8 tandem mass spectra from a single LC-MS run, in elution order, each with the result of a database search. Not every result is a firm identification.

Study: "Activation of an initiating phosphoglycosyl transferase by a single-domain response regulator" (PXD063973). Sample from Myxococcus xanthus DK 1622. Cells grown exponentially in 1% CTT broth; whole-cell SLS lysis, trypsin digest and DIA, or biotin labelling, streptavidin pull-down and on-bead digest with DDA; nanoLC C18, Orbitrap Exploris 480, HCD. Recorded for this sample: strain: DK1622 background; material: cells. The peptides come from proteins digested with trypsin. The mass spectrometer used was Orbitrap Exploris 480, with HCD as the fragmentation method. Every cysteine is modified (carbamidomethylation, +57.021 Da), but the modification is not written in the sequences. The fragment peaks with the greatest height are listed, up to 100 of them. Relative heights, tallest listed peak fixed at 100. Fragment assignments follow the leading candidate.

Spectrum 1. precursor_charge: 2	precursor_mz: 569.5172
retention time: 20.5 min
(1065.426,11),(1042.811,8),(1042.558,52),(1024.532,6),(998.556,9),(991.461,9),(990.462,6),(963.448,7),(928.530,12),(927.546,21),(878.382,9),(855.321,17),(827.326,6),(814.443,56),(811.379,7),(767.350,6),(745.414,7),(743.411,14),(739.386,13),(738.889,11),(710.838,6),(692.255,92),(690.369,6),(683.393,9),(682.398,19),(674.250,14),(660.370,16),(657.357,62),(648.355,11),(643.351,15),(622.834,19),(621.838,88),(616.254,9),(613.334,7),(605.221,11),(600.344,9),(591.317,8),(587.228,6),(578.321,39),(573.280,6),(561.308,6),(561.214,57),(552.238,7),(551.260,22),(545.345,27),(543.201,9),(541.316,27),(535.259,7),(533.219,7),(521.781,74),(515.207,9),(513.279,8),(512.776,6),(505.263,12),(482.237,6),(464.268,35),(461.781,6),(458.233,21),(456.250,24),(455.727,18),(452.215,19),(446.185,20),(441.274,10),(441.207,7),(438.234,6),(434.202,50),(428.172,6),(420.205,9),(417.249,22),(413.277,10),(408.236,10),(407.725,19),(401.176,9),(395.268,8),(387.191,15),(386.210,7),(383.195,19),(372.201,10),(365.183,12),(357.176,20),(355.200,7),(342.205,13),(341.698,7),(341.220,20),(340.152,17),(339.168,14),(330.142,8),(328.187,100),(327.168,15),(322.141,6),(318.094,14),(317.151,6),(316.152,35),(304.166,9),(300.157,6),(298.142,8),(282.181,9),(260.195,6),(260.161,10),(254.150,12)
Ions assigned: none
Peptide call: no reliable match

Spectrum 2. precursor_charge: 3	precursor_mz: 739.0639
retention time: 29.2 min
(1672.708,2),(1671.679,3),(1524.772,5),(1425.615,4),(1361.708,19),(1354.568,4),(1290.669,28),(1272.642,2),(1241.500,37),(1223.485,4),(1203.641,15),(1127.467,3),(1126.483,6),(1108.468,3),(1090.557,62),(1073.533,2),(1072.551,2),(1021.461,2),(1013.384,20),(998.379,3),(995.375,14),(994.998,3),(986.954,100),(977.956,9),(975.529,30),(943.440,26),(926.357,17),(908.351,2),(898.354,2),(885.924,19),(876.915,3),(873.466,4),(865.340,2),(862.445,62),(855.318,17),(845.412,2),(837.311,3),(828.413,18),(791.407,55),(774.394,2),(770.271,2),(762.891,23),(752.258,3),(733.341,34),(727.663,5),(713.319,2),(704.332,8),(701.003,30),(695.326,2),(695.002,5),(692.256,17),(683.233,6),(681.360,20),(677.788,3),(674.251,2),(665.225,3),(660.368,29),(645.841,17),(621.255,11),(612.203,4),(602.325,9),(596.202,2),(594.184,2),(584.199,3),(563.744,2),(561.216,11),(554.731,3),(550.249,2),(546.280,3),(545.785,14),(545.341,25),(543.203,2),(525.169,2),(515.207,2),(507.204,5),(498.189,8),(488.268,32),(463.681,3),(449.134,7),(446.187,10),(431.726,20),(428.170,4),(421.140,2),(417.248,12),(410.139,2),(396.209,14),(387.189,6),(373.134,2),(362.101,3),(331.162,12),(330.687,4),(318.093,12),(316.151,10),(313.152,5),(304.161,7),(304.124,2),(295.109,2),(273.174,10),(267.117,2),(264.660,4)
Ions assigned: none
Peptide call: unknown
Some peaks fit a peptide that may have been co-isolated: DKSDDMYASIDLAMDKIER, 3+, precursor 739.34. Ions: y2 304.16; b3 331.16; y3 417.25; b4 446.19; y4 545.34; b5 561.22; y5 660.37; b6 692.26; y6 791.41; b7 855.32; y7 862.45; b8 926.36; y8 975.53; b9 1013.38; y9 1090.56; y10 1203.64; b11 1241.50; y11 1290.67; y12 1361.71; b13 1425.62; y13 1524.77; b15 1671.68

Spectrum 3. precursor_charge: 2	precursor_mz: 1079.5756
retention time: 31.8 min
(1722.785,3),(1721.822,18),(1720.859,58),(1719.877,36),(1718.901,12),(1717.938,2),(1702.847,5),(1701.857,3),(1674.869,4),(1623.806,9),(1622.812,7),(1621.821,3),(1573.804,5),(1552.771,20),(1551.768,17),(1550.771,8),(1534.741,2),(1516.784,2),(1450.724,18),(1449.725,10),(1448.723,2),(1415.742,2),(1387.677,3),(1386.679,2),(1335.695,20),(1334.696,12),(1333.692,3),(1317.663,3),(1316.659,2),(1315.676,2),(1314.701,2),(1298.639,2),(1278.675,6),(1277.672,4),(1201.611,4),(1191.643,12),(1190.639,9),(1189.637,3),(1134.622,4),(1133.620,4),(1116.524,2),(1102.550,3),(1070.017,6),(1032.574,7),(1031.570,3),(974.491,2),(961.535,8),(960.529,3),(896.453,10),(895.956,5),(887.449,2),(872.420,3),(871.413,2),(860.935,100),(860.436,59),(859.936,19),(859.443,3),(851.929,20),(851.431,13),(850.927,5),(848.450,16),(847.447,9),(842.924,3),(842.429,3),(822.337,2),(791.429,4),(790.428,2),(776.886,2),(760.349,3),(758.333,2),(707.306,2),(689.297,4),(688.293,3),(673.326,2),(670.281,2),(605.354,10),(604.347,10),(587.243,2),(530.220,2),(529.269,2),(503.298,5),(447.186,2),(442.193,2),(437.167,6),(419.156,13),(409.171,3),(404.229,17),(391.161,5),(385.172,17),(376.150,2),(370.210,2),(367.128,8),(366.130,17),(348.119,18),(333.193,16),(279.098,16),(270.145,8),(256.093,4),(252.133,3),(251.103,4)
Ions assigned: none
Peptide call: no confident match

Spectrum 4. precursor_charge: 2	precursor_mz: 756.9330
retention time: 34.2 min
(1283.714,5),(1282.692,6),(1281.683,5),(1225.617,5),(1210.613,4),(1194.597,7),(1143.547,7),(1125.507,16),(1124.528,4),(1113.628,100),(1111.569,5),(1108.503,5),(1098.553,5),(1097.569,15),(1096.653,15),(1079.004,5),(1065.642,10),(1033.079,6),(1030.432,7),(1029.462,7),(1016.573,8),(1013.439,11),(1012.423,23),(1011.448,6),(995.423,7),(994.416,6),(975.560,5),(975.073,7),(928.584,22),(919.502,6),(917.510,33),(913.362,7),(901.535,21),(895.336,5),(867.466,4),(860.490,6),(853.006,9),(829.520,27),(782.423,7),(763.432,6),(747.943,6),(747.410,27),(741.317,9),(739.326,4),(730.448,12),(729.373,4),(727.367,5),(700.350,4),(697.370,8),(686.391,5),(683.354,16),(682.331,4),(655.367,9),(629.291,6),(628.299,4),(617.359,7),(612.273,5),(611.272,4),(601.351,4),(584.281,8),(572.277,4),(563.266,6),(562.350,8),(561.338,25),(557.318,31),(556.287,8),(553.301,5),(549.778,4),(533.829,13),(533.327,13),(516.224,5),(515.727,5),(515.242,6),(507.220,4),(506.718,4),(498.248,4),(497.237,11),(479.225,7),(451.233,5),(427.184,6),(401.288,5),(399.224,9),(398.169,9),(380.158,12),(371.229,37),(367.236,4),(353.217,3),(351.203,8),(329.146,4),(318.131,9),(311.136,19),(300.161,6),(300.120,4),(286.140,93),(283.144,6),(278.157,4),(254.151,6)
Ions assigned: none
Peptide call: none found
Some peaks fit a peptide that may have been co-isolated: FGLEHVVLTDLIR, 2+, precursor 756.43. Ions: y3 401.29; b5 584.28; y5 617.36; b6 683.35; y6 730.45; b7 782.42; y7 829.52; y8 928.58; y9 1065.64

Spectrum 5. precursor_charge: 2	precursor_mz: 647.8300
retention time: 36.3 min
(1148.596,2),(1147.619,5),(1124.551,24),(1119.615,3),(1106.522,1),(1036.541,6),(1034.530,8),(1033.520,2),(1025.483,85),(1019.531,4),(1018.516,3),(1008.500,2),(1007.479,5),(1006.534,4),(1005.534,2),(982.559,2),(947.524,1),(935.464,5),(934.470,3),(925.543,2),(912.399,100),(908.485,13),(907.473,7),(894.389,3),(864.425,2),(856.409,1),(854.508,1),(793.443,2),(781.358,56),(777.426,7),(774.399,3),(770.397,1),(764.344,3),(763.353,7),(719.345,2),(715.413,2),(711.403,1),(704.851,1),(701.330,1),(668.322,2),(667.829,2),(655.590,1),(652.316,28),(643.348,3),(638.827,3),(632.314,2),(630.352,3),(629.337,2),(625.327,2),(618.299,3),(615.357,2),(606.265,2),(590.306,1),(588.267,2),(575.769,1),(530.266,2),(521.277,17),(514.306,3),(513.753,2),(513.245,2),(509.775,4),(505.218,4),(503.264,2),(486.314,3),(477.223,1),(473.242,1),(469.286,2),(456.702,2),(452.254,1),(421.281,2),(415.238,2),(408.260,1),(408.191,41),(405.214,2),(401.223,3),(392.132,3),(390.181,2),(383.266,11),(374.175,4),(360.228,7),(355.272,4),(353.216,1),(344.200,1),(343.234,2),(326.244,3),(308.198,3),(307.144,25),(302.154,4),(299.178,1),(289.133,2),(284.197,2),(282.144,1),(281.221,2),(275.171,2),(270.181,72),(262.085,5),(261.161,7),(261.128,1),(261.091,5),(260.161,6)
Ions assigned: none
Peptide call: unknown

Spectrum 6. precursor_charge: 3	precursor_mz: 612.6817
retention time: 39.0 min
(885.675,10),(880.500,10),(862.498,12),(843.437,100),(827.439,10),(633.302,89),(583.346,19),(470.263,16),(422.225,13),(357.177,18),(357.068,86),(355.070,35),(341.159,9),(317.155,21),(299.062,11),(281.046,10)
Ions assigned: none
Peptide call: none found

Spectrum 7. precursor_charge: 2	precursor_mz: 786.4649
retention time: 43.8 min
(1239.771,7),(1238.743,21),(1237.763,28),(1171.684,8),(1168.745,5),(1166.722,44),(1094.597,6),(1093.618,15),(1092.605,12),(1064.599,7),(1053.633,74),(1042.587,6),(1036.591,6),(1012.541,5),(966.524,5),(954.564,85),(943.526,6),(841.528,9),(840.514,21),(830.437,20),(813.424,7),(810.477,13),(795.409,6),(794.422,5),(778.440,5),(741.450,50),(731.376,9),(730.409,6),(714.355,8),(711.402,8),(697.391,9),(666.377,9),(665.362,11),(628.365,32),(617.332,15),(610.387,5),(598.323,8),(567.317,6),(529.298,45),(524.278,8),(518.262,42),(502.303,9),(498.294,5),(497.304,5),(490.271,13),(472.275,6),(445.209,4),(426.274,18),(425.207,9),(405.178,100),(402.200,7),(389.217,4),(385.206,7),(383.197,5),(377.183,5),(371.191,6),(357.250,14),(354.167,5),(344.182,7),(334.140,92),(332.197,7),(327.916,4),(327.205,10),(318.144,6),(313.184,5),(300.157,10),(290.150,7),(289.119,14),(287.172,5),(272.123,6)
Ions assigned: none
Peptide call: no confident match

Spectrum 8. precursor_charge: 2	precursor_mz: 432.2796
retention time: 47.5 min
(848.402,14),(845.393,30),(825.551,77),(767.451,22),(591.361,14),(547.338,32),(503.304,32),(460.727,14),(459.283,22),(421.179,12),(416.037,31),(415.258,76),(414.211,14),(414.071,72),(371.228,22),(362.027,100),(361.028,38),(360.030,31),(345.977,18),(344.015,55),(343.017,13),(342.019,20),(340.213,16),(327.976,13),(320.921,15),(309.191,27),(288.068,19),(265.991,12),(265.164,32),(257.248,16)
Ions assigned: none
Peptide call: not identified